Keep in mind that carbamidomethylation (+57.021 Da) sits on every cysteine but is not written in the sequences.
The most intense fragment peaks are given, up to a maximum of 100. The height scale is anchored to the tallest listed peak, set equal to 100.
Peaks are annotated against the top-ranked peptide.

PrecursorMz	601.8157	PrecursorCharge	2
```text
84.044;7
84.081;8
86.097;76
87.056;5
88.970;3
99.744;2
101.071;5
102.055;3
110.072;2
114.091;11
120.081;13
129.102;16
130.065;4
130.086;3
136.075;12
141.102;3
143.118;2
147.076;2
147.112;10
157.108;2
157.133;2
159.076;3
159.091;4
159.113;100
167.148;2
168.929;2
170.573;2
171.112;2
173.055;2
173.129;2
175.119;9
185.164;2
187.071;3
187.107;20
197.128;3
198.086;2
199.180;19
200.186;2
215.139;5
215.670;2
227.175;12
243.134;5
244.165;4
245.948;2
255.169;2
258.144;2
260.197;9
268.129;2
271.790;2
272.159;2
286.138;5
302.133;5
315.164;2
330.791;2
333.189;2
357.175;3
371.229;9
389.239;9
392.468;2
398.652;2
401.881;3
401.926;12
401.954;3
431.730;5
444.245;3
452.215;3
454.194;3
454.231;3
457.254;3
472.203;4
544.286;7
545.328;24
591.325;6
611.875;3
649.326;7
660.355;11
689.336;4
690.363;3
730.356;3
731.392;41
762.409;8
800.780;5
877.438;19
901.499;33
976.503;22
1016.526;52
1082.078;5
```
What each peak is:
m/z 84.044: imm E-H2O
m/z 84.081: imm K-NH3
m/z 86.097: imm L/I
m/z 102.055: imm E
m/z 129.102: y1-H2O
m/z 130.086: y1-NH3
m/z 143.118: int GL-CO
m/z 147.112: y1
m/z 159.076: int AD-CO
m/z 159.113: a2
m/z 171.112: int GL
m/z 173.055: int DG
m/z 187.071: int AD
m/z 187.107: b2
m/z 215.139: int EL-CO
m/z 243.134: int EL
m/z 260.197: y2
m/z 286.138: int DGL
m/z 302.133: b3
m/z 357.175: int DGLA
m/z 371.229: y3-H2O
m/z 389.239: y3
m/z 454.231: b5-H2O
m/z 545.328: y5
m/z 660.355: y6
m/z 731.392: y7
m/z 901.499: y9
m/z 1016.526: y10
Proposed peptides:
  SVDGLADGVELK - very high, 99%
Monoisotopic mass: 1201.6190 Da
Mass error: -1.8 ppm
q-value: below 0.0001
From protein: Clu domain-containing protein (A0A5K4FAK0)
Position in protein: 98-109
Neutral mass: 1201.617 Da
Residues the ladder does not order: S1-V2, G4-L5, G8-V9

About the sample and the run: This one is from Schistosoma mansoni. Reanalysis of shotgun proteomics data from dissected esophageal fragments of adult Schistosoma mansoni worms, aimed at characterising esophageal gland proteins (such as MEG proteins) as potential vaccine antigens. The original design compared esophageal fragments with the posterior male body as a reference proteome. Recorded for this sample: material: esophageal fragment of adult worm; time: adult, 45 days after mouse infection. Enzyme used for proteolysis: trypsin. The instrument used was Q Exactive HF.